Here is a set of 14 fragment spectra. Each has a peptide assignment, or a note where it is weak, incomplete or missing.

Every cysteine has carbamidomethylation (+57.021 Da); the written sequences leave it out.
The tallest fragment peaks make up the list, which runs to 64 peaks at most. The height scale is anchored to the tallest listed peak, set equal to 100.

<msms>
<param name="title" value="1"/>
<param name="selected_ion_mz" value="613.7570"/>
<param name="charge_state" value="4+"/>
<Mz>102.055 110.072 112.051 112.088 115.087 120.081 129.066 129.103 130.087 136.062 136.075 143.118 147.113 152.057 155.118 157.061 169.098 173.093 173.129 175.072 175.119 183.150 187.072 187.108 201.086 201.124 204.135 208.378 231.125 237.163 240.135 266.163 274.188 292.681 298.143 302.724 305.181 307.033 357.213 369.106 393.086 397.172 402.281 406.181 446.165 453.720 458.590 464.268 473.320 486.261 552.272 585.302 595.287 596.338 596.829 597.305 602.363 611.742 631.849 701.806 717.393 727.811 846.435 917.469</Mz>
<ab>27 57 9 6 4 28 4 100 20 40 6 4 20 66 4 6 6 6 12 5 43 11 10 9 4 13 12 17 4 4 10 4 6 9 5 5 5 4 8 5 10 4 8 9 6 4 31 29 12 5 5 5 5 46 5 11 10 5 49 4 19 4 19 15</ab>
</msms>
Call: not identified
Measured neutral mass: 2450.999 Da

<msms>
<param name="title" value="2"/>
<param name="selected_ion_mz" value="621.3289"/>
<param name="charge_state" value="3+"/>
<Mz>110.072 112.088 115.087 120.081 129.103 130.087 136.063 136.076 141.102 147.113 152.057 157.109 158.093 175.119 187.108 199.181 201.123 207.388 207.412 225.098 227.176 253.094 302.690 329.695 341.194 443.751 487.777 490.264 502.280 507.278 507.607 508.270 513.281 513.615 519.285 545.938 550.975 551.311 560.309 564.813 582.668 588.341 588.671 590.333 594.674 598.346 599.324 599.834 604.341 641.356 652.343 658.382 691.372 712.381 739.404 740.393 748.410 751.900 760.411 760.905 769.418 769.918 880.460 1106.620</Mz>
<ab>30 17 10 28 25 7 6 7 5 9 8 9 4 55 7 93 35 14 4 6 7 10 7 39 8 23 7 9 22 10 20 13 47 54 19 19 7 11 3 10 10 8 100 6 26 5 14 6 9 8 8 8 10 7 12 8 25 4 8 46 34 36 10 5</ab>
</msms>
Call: LIPSRS(+79.97)LEIDRPVMR
Probability: 90%
Alternatives: LIPS(+79.97)RSLEIDRPVMR [5%]
Calculated monoisotopic mass: 1860.9645 Da
Share of listed intensity explained: 47%
Measured neutral mass: 1860.965 Da
Order taken from the database: P3-S6, I9-D10, P12-M14
Interpreted peaks, taking the likeliest candidate:
112.09: immonium R-17
157.11: y1-18
158.09: y1-17
175.12: y1
199.18: a2
227.18: b2
329.70: y5^2
341.19: internal-PSR
443.75: y7^2
502.28: y4
508.27: y8^2
545.94: y13^3
564.81: y9^2
588.67: prec-98^3
599.32: y10-98^2
599.83: y10-98^2 13C
641.36: y5-17
658.38: y5
769.42: y13-98^2
769.92: y13-98^2 13C
1106.62: b10-98

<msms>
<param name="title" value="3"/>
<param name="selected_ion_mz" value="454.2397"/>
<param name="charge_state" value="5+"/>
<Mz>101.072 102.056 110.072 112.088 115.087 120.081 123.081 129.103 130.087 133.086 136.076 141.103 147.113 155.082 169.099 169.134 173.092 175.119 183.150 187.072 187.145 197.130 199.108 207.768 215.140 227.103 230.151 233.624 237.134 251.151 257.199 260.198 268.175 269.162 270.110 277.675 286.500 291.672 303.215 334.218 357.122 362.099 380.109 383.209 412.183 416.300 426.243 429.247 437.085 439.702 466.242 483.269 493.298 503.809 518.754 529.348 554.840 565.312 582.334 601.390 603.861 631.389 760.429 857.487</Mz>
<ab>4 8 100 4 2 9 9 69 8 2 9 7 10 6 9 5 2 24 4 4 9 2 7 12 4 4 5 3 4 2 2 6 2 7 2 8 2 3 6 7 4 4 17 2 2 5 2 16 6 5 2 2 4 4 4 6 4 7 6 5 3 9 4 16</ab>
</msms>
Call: no reliable match
Measured neutral mass: 2266.162 Da

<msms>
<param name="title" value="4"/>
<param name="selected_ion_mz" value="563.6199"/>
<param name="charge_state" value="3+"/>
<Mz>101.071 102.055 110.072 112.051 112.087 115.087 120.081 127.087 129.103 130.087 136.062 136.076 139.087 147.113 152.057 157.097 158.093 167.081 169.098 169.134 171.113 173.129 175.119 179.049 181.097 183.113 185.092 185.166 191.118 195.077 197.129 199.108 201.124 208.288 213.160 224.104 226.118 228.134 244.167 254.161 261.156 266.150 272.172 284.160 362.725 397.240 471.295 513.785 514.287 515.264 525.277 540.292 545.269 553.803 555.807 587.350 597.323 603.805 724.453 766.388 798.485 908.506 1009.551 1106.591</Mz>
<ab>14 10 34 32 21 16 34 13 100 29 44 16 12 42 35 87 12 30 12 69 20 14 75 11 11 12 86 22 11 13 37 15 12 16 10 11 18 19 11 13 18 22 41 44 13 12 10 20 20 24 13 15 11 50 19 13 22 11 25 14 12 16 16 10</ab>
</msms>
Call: not identified
Measured neutral mass: 1687.838 Da

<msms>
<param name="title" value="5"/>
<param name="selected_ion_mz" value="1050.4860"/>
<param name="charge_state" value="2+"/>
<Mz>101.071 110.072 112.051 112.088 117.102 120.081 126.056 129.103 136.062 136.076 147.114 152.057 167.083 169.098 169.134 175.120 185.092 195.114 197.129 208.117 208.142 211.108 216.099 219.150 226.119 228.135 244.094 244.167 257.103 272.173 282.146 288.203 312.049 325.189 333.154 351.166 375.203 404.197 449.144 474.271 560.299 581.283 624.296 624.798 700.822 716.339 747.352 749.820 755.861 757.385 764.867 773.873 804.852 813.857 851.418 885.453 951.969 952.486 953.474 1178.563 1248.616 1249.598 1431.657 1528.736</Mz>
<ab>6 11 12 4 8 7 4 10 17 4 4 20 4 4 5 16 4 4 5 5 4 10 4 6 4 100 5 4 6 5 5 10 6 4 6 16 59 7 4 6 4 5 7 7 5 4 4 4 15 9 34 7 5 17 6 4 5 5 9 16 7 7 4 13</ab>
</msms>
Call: VQFVPPSS(+79.97)PTEQYRPCK
Probability: 90%
Alternatives: VQFVPPS(+79.97)SPTEQYRPCK [5%]
Calculated monoisotopic mass: 2098.9547 Da
Share of listed intensity explained: 60%
Measured neutral mass: 2098.957 Da
Order taken from the database: V1-Q2, P5-S8, P9-E11, Q12-Y13, P15-C16
Interpreted peaks, taking the likeliest candidate:
101.07: immonium Q
112.09: immonium R-17
120.08: immonium F
129.10: y1-18
136.08: immonium Y
147.11: y1
167.08: internal-PS-18
169.13: internal-VP-28
185.09: internal-PS
195.11: internal-PP
197.13: internal-VP
211.11: b2-17
228.14: b2
282.15: internal-PPS
375.20: b3
404.20: y3
449.14: internal-PPSS(+79.97)
474.27: b4
560.30: y4
624.30: y10-98^2
624.80: y10-98^2 13C
716.34: y12-98^2
764.87: y13-98^2
804.85: y13-18^2
813.86: y13^2
851.42: y6
951.97: y16-98^2
952.49: y16-98^2 13C
1178.56: y9
1431.66: y12-98
1528.74: y13-98

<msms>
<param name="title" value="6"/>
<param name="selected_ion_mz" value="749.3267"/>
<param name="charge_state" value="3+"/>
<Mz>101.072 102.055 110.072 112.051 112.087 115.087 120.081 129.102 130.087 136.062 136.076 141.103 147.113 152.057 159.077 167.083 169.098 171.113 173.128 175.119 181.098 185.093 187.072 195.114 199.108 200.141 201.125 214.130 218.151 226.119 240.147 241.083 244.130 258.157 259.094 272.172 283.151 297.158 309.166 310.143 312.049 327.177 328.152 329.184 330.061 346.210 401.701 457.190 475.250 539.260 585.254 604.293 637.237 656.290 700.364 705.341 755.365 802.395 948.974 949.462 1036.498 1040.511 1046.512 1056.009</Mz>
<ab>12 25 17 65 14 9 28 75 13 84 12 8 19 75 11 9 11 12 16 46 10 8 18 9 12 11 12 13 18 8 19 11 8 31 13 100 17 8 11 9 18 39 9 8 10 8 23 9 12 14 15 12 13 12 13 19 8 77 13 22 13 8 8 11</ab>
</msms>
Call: not identified
Measured neutral mass: 2244.958 Da

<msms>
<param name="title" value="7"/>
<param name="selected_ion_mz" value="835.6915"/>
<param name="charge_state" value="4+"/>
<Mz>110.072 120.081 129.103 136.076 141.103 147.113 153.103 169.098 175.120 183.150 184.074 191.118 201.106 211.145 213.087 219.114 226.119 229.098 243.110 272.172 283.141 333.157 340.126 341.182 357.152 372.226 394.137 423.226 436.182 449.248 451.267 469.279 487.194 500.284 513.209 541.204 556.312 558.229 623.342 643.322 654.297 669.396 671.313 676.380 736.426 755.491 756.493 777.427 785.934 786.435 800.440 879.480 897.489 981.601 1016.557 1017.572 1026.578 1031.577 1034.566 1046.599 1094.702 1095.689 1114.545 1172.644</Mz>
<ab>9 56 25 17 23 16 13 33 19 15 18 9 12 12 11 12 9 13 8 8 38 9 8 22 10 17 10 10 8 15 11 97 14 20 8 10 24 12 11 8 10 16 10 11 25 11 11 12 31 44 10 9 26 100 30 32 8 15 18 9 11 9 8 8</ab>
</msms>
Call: unassigned
Measured neutral mass: 3338.737 Da

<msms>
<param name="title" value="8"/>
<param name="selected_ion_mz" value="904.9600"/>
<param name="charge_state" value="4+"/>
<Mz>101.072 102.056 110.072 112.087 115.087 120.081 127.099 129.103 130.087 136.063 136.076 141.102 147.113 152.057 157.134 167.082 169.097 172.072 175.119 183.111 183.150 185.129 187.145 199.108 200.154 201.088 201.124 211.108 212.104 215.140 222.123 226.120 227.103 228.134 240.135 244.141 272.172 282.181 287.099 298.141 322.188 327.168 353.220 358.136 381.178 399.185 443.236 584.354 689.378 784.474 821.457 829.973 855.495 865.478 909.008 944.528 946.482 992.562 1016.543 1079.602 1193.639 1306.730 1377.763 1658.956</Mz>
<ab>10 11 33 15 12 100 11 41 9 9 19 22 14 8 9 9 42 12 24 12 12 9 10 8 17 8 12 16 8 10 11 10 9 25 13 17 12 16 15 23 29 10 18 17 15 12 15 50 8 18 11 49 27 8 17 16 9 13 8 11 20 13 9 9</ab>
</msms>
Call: unidentified
Measured neutral mass: 3615.811 Da

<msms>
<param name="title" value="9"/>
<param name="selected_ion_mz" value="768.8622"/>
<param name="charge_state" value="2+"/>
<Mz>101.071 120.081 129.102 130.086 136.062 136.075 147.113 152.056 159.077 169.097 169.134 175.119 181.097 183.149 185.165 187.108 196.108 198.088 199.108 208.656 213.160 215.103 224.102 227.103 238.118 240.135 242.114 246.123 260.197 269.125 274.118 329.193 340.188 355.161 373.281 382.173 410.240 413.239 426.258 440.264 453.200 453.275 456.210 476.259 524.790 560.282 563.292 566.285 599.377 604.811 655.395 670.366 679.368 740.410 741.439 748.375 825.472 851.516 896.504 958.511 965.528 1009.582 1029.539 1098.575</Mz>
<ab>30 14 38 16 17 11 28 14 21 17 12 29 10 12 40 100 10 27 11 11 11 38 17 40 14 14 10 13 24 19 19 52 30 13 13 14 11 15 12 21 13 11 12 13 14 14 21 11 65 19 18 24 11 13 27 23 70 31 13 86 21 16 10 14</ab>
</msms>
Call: DVTGTS(+79.97)APEPEILK
Probability: 60%
Alternatives: DVT(+79.97)GTSAPEPEILK [20%]; DVTGT(+79.97)SAPEPEILK [15%]
Measured neutral mass: 1535.710 Da
Interpreted peaks, taking the likeliest candidate:
129.10: y1-18
130.09: y1-17
147.11: y1
187.11: a2
215.10: b2
260.20: y2
340.19: internal-PEI
355.16: b4-18
373.28: y3
413.24: y7^2
453.20: internal-PEPE
453.28: internal-PEIL
456.21: b5-18
566.29: internal-PEPEI
599.38: y5
679.37: internal-PEPEIL
825.47: y7
896.50: y8
965.53: y9-98

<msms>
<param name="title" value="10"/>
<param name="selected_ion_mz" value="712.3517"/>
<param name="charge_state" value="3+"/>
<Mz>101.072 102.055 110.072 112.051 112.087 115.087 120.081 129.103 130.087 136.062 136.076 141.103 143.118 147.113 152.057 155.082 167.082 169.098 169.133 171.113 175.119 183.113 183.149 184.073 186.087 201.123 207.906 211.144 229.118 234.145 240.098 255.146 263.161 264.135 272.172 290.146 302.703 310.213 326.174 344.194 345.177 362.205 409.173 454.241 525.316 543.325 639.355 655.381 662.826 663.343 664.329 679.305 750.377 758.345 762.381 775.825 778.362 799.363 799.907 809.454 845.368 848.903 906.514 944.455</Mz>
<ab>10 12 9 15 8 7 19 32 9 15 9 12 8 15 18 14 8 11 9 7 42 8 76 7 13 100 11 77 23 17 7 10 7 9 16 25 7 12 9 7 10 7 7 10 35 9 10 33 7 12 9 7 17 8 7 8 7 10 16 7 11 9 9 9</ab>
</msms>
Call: none found
Measured neutral mass: 2134.033 Da

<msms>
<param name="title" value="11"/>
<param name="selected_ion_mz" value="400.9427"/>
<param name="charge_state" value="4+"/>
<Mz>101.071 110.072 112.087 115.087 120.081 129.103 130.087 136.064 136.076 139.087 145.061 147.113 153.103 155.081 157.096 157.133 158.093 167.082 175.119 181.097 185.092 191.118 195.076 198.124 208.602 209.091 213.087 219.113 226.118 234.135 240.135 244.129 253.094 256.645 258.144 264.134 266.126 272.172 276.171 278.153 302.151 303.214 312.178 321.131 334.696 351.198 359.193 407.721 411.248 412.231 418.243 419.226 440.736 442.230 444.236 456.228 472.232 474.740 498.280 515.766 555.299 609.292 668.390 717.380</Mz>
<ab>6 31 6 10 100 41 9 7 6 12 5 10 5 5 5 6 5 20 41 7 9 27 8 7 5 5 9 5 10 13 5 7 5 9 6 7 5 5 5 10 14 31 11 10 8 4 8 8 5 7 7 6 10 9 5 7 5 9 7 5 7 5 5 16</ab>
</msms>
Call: SGVAT(+79.97)PQPDLHDKR
Probability: 75%
Alternatives: S(+79.97)GVATPQPDLHDKR [25%]
Measured neutral mass: 1599.742 Da
Interpreted peaks, taking the likeliest candidate:
101.07: immonium Q
110.07: immonium H
112.09: immonium R-17
145.06: b2
158.09: y1-17
175.12: y1
226.12: b3-18
244.13: b3
278.15: y4^2
303.21: y2
334.70: y5^2
418.24: y3
440.74: y7^2
555.30: y4
668.39: y5

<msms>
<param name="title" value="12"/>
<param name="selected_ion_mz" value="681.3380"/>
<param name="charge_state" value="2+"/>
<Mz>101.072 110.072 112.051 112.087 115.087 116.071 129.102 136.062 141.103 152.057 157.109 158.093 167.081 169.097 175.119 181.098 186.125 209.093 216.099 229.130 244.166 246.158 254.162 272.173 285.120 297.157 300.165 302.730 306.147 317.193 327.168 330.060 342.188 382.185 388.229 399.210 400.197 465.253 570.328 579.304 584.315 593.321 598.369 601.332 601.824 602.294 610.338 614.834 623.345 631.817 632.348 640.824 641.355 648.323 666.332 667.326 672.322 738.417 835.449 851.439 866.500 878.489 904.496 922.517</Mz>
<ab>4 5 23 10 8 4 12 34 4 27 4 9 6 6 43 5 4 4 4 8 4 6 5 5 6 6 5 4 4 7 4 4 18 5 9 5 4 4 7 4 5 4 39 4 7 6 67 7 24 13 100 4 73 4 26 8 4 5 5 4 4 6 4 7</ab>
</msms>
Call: AGGRGPTS(+79.97)PIAAAR
Probability: 95%
Alternatives: AGGRGPT(+79.97)SPIAAAR [5%]
Calculated monoisotopic mass: 1360.6613 Da
Share of listed intensity explained: 41%
Measured neutral mass: 1360.661 Da
Order taken from the database: A1-R4, P6-S8, P9-I10
Interpreted peaks, taking the likeliest candidate:
101.07: a2
112.09: immonium R-17
157.11: y1-18
158.09: a3
175.12: y1
229.13: y2-17
246.16: y2
300.17: y3-17
317.19: y3
342.19: b4
382.19: b5-17
388.23: y4
399.21: b5
579.30: b7-18
598.37: y6
632.35: prec-98^2
666.33: b8-98
667.33: b8-98 13C
922.52: y10-98

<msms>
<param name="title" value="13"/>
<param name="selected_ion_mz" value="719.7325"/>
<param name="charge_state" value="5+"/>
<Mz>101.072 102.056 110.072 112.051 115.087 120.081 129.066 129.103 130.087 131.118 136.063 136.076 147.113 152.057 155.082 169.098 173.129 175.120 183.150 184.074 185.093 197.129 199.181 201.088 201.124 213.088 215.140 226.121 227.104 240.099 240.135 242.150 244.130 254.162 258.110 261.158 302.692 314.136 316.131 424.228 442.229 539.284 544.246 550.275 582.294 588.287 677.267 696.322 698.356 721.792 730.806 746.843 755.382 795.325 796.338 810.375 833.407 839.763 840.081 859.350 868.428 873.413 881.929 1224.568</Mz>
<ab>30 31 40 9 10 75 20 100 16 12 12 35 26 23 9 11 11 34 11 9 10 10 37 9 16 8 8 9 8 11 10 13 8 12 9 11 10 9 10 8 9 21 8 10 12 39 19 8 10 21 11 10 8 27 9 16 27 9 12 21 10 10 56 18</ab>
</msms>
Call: unidentified
Measured neutral mass: 3593.626 Da

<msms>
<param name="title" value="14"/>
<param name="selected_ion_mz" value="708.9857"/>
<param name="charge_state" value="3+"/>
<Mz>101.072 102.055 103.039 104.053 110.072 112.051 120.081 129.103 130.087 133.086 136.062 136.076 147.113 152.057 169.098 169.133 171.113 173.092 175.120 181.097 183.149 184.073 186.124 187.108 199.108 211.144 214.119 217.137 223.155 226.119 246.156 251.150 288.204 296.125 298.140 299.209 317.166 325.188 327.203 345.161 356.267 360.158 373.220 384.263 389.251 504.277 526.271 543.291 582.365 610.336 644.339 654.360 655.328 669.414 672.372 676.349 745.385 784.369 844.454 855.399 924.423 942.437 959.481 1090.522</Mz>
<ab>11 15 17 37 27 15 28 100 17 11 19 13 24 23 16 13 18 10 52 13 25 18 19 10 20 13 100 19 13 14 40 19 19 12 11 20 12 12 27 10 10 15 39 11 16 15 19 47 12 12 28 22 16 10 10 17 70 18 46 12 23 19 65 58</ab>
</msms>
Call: HLGFAEEAS(+79.97)MGAATPTTPTR
Probability: 85%
Alternatives: HLGFAEEASMGAAT(+79.97)PTTPTR [10%]
Calculated monoisotopic mass: 2123.9347 Da
Share of listed intensity explained: 27%
Measured neutral mass: 2123.935 Da
Order taken from the database: H1-L2, G3-A5, S9-A12, A13-T14, P15-T17, P18-T19
Interpreted peaks, taking the likeliest candidate:
102.06: immonium E
104.05: immonium M
110.07: immonium H
120.08: immonium F
175.12: y1
187.11: y3^2
223.16: a2
251.15: b2
373.22: y3
526.27: b5
654.36: y6-18
655.33: b6
672.37: y6
784.37: b7
844.45: y8
855.40: b8
924.42: b9-98

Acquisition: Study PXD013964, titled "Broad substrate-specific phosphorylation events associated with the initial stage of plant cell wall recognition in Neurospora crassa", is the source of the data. This one is from Neurospora crassa. The peptides were measured on Q Exactive.